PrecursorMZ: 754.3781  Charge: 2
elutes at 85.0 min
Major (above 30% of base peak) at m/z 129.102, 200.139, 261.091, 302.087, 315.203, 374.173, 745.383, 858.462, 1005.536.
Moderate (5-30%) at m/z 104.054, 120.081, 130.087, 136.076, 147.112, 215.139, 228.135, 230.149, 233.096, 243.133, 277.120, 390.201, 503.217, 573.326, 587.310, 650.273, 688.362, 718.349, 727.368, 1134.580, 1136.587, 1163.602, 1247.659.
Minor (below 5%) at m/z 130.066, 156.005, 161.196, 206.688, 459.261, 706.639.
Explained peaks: immonium M = 104.05 | immonium F = 120.08 | y1-18 = 129.10 | y1-17 = 130.09 | y1 = 147.11 | y2-18 = 200.14 | internal EI-28 = 215.14 | a2 = 233.10 | internal EI = 243.13 | b2 = 261.09 | internal EF = 277.12 | y3 = 315.20 | b3 = 374.17 | internal IEF = 390.20 | y5 = 459.26 | b4 = 503.22 | y7 = 587.31 | y8 = 688.36 | y9-18 = 727.37 | y9 = 745.38 | y10 = 858.46 | y11 = 1005.54 | y12 = 1134.58 | y13 = 1247.66
Match: MEIEFLGTGAGSPAK
Confidence: good
Close rivals: MELEFLGTGAGSPAK [speculative]
Leucine and isoleucine cannot be told apart here.
Mods: none | Molecular formula: C66H106N16O22S | Calculated mass: 1506.7388 Da | Mass error: +1.9 ppm | Bond coverage: 10 of 14 | Precursor neutral mass: 1506.742 Da

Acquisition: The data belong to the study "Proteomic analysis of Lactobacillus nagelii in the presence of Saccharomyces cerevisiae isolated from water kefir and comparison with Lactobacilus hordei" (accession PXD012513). Recorded for this sample: organism: Liquorilactobacillus hordei; strain: TMW 1.1822; material: whole culture cells; treatment: none (single culture); time: 10 hour; medium: water kefir medium. Proteins were digested with trypsin. Recorded with HCD fragmentation (instrument: Q Exactive HF).